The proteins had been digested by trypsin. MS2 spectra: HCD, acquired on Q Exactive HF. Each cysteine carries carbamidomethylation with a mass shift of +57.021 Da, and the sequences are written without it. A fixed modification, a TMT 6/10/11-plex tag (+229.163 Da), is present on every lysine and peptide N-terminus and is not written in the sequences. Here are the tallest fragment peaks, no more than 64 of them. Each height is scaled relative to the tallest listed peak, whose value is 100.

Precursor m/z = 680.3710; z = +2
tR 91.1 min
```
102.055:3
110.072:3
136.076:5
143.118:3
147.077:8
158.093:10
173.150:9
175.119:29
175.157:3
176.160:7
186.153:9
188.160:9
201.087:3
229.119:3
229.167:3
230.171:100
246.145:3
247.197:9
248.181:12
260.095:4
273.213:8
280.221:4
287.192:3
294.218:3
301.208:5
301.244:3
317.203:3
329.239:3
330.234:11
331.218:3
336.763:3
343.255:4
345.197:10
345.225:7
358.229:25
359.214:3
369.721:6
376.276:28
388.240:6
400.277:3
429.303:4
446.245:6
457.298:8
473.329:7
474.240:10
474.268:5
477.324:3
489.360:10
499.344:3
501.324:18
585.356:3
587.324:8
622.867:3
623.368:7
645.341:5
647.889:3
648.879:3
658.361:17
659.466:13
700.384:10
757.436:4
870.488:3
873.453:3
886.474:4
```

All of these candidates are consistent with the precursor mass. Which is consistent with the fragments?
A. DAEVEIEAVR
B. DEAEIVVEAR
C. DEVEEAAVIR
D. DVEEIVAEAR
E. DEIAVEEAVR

E, namely DEIAVEEAVR. Ion matches (b and y): 5 for A, 5 for B, 3 for C, 2 for D and 9 for E.

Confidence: 99%
Annotated peaks: 102.055 -> E immonium; 158.093 -> y1-NH3; 175.119 -> y1; 230.171 -> intact tag; 317.203 -> a1; 345.197 -> b1; 345.225 -> y3; 446.245 -> a2; 474.240 -> b2; 474.268 -> y4; 587.324 -> b3; 658.361 -> b4; 757.436 -> b5; 886.474 -> b6